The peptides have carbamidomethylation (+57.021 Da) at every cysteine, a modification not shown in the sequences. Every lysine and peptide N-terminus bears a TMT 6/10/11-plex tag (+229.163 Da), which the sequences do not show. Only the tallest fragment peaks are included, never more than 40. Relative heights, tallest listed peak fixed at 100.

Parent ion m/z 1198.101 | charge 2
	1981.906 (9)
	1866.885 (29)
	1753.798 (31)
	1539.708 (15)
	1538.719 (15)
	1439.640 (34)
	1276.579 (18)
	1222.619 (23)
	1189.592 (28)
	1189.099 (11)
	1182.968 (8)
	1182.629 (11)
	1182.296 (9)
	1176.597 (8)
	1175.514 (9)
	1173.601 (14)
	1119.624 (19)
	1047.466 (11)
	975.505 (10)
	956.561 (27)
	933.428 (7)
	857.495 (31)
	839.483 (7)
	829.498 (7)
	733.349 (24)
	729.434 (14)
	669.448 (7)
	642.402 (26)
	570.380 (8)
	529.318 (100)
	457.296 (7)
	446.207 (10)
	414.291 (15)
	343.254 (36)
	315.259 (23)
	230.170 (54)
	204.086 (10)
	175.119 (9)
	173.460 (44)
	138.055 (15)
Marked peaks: 446.207 (y4) | 733.349 (y6) | 933.428 (y8) | 1047.466 (y9) | 1276.579 (y11) | 1439.640 (y12) | 1538.719 (y13) | 1753.798 (y15) | 1866.885 (y16) | 1981.906 (y17) | 343.254 (b1) | 414.291 (b2) | 529.318 (b3) | 642.402 (b4) | 729.434 (b5) | 857.495 (b6) | 956.561 (b7) | 1119.624 (b8) | 975.505 (b15++) | 839.483 (b6-H2O) | 315.259 (a1) | 829.498 (a6) | 1189.099 (precursor-H2O++) | 1189.592 (precursor-NH3++) | 230.170 (cleaved tag)
Best match: IADISQVYTQNAEMRPLGC
Probability: 99%
Alternatives: none found
Mods: only the fixed ones | Molecular formula: C99[13C]4H168N27[15N]O33S2 | Intensity explained: 75% | Bond coverage: 12 of 18 | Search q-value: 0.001 | Observed mass: 2394.187 Da | Termini: one end was not made by the enzyme | Order not shown by the fragments: T9-Q10, A12-E13, M14-R15, P16-C19

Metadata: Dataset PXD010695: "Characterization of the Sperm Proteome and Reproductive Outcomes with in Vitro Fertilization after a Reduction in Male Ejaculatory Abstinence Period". The sample was obtained from Homo sapiens. Sample details: material: sperm from semen; clinical group: normal. Enzyme: trypsin. Spectra from Orbitrap Fusion, fragmentation method HCD.